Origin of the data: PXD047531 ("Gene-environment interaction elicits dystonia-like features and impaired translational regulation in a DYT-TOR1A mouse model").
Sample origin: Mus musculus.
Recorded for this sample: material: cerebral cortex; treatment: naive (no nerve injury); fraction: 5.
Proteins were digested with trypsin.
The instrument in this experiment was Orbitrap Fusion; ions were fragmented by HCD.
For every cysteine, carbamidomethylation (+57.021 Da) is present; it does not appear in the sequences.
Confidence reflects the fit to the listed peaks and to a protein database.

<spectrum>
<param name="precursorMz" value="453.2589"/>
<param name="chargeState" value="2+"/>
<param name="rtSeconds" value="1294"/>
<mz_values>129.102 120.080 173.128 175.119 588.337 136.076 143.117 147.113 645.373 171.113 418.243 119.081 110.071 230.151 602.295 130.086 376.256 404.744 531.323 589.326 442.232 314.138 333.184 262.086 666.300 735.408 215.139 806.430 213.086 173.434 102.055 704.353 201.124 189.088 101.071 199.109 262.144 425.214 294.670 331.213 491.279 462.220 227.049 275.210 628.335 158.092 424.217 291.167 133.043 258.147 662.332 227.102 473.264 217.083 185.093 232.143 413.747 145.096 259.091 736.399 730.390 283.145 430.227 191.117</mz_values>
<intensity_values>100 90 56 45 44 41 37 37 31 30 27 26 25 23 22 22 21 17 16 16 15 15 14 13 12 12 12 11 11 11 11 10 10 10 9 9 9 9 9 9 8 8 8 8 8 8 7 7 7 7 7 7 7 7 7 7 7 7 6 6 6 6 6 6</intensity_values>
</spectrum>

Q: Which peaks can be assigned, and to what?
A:
  147.113 y1+
  275.210 y2+
  376.256 y3+
  491.279 y4+
  588.337 y5+
  294.670 y5++
  735.408 y6+
  806.430 y7+
  171.113 b2+
  129.102 y1-H2O+
  130.086 y1-NH3+
  473.264 y4-H2O+
  143.117 a2+
  442.232 internal PDTK
  120.080 immonium F

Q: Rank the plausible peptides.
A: VAFPDTKK
Probability: 0.99

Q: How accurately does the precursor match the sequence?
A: By calculation the m/z is 453.2582, which means an error of +1.6 ppm.

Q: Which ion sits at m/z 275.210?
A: m/z 275.210 is assigned as y2+, that is, the last 2 residues (KK), charge 1+.

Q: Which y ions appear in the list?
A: y1, y2, y3, y4, y5, y6 and y7.